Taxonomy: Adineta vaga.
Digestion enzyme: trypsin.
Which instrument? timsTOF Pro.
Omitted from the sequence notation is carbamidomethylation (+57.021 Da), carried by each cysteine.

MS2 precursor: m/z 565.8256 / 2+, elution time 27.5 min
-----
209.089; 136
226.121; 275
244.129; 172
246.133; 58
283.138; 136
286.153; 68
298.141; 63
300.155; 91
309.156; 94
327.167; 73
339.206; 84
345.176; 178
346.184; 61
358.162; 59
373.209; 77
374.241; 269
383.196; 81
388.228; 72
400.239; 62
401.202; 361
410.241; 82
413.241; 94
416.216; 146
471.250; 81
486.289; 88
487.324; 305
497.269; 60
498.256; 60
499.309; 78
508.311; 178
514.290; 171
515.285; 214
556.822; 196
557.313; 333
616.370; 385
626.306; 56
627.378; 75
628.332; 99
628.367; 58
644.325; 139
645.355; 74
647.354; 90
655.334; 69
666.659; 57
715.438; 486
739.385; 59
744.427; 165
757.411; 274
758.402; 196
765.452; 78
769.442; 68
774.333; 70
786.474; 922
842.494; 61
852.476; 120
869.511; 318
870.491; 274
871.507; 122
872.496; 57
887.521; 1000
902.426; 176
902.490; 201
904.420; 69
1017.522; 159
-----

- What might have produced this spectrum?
  DKTAVELLNK
Probability: 0.99

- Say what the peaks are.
  y8 = 887.521, y7 = 786.474, y6 = 715.438, y5 = 616.370, int(TAVE) = 401.202, precursor-NH3^2+ = 557.313, y8-H2O = 869.511, y4 = 487.324, b2-H2O = 226.121, b7 = 757.411, b8 = 870.491, y3 = 374.241, b5 = 515.285, precursor-H2O^2+ = 556.822, y9^2+ = 508.311, b3 = 345.176, b2 = 244.129, b4 = 416.216, b6 = 644.325, b8-H2O = 852.476, int(AVEL) = 413.241, int(AVE) = 300.155, y9-H2O^2+ = 499.309, b3-H2O = 327.167, y7-NH3 = 769.442, a8 = 842.494, b5-H2O = 497.269, b5-NH3 = 498.256

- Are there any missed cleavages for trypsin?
  1 (after K2).